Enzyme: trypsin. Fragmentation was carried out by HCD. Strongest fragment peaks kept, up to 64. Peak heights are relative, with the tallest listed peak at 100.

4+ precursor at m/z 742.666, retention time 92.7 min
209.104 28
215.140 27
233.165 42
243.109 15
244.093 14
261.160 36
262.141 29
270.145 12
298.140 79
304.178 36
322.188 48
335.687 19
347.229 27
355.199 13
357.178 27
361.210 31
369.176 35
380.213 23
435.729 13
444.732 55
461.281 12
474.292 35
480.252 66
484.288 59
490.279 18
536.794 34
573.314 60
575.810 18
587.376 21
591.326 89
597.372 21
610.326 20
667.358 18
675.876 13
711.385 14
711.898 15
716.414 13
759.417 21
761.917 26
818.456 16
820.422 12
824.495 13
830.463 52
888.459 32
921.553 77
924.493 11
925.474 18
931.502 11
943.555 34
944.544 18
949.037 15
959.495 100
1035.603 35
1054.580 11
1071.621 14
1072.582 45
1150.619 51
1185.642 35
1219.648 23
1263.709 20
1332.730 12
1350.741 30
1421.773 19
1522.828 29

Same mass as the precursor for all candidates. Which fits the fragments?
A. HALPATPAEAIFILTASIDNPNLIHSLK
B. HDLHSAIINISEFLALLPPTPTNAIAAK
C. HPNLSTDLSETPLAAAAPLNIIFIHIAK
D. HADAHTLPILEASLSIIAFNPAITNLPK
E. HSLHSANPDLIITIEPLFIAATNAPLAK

A fits best.

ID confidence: almost certain
Annotated peaks:
ion	m/z
b10	959.495
b6	591.326
int. PAE	298.140
y8	921.553
b10²⁺	480.252
b6-H2O	573.314
y4	484.288
b9²⁺	444.732
y10	1150.619
b3	322.188
b11	1072.582
int. IF-CO	233.165
int. IF	261.160
b3-H2O	304.178
int. PAEA	369.176
y9	1035.603
b11²⁺	536.794
b9	888.459
y12	1350.741
y14	1522.828
b2	209.104
y3	347.229
y14²⁺	761.917
b12	1219.648
b8²⁺	380.213
b8	759.417
y5	597.372
y11	1263.709
b12²⁺	610.326
y13	1421.773
b7-H2O²⁺	335.687
y12-NH3²⁺	667.358
y10²⁺	575.810
b5	490.279
y15²⁺	818.456
y13²⁺	711.385
y7	824.495
b9-H2O²⁺	435.729
y12²⁺	675.876
int. PAT	270.145
b13	1332.730
y8²⁺	461.281
b11-H2O	1054.580
a10	931.502
Likely also present: TIGNAGLDISVNQLNEIIVDK, charge 3, m/z 742.74; its peaks: b2 215.140, y2 262.141, y3 361.210, y4 474.292, y5 587.376, y7 830.463, y10 1185.642